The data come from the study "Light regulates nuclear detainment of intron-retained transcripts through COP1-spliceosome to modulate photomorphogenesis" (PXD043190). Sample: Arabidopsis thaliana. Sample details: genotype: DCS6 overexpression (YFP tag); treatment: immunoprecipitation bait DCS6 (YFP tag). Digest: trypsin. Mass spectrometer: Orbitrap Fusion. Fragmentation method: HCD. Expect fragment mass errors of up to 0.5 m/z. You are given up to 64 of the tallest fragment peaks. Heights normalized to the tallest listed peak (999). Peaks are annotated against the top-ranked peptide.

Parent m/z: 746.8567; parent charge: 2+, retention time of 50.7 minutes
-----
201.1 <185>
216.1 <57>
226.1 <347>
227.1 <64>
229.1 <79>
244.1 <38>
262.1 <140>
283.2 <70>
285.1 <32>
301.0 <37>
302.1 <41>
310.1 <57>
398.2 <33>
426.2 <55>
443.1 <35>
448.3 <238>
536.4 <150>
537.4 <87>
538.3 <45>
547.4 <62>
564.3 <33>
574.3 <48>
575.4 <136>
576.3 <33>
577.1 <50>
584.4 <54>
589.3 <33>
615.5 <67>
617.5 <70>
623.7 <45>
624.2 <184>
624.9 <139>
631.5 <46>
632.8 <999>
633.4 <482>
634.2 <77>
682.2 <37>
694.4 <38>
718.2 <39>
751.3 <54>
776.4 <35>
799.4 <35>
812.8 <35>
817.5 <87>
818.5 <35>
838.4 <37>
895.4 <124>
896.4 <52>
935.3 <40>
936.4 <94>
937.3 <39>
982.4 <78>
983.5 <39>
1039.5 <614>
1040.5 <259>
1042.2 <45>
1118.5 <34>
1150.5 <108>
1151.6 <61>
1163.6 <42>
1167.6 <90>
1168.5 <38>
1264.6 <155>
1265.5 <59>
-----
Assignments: 262.1 = y2 | 448.3 = y3 | 694.4 = y5 | 751.3 = y6 | 838.4 = y7 | 895.4 = y8 | 982.4 = y9 | 1039.5 = y10 | 1167.6 = y11 | 584.4 = y11^2 | 1264.6 = y12 | 632.8 = y12^2 | 229.1 = b2 | 799.4 = b9 | 244.1 = y2-H2O | 1150.5 = y11-NH3 | 575.4 = y11-H2O^2 | 201.1 = a2 | 426.2 = a4 | 624.2 = y12-H2O^2 or y12-NH3^2 | 896.4 = y8 iso1 | 983.5 = y9 iso1 | 1040.5 = y10 iso1 | 1151.6 = y11-NH3 iso1 | 1168.5 = y11 iso1 | 1265.5 = y12 iso1
Proposed sequence: EVPQGSGSGFVWDK
Assignment confidence: 99%
Alternatives: nothing close
Formula: C67H97N17O22 | Error: -0.4 ppm | Share of listed intensity explained: 58% | Bonds covered: 10 of 13 | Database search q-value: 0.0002 | Order taken from the database: E1-V2, F10-V11, D13-K14